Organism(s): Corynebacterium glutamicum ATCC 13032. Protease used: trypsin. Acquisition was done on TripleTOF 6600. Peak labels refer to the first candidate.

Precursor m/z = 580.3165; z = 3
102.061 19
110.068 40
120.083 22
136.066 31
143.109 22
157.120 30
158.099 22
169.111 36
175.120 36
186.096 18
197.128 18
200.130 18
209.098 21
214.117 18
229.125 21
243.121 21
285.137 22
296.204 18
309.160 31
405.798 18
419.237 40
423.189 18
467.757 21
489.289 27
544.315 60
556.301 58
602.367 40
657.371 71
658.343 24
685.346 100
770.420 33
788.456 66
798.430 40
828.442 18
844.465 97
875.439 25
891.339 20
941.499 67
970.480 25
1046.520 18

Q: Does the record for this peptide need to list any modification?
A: Modifications to report: none.

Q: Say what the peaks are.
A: 175.120 -> y(1), 602.367 -> y(5), 844.465 -> y(8), 419.237 -> b(3), 556.301 -> b(4), 685.346 -> b(5), 798.430 -> b(6), 770.420 -> y(7)-NH3, 467.757 -> b(8)-H2O 2+

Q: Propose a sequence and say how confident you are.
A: VYRHEIPGGQLSNLR, near certain

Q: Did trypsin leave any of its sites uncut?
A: The peptide has 1, after R3.

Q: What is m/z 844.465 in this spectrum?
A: m/z 844.465 represents y(8), namely the last 8 residues (GGQLSNLR), charge 1+.

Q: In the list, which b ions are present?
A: b3, b4, b5 and b6.